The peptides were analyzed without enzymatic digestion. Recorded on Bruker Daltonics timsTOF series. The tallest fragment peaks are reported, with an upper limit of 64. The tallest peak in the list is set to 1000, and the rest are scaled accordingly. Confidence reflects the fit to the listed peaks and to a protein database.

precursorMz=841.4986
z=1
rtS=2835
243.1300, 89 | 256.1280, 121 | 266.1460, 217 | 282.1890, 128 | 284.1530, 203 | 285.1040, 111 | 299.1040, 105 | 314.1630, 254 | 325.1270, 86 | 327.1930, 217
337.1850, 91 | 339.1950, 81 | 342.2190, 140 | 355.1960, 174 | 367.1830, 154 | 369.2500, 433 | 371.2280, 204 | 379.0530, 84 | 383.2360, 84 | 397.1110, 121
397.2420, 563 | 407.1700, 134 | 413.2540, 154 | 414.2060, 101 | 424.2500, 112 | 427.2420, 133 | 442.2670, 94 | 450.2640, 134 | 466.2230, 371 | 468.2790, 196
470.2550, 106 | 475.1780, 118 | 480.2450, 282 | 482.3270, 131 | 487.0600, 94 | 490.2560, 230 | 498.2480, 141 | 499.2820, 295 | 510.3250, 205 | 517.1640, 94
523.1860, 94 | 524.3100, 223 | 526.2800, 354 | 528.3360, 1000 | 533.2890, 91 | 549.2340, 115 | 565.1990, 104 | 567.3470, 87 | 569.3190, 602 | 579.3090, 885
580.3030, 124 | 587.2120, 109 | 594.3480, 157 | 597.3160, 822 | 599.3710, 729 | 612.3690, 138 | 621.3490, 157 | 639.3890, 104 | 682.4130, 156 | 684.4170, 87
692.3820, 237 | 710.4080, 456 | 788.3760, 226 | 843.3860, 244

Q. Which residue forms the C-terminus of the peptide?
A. Leucine or isoleucine, L/I.

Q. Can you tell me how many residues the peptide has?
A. The peptide is 8 residues long.

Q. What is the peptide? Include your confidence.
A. LEAPSVLL (prob. 0.90); alternatively ELKPELL (prob. 0.10)
The evidence is split between these peptides.

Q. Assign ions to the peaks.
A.
* 528.3360 = y5
* 599.3710 = y6
* 243.1300 = b2
* 314.1630 = b3
* 498.2480 = b5
* 597.3160 = b6
* 710.4080 = b7
* 510.3250 = y5-H2O
* 480.2450 = b5-H2O
* 579.3090 = b6-H2O
* 692.3820 = b7-H2O
* 470.2550 = a5
* 569.3190 = a6
* 682.4130 = a7
* 256.1280 = APS internal
* 266.1460 = PSV-H2O internal
* 284.1530 = PSV internal
* 355.1960 = APSV internal
* 397.2420 = PSVL internal
* 580.3030 = b6-H2O isotope

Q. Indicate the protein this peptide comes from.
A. UDP-sugar transporter protein SLC35A5 (SLC35A5, Q9BS91), residues 361 to 368.

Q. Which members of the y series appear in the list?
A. y5 and y6.

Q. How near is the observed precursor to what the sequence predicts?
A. Compared with the calculated m/z (841.5029), the error amounts to -5.2 ppm.

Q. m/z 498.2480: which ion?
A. The ion b5 accounts for m/z 498.2480: the first 5 residues (LEAPS), charge 1+.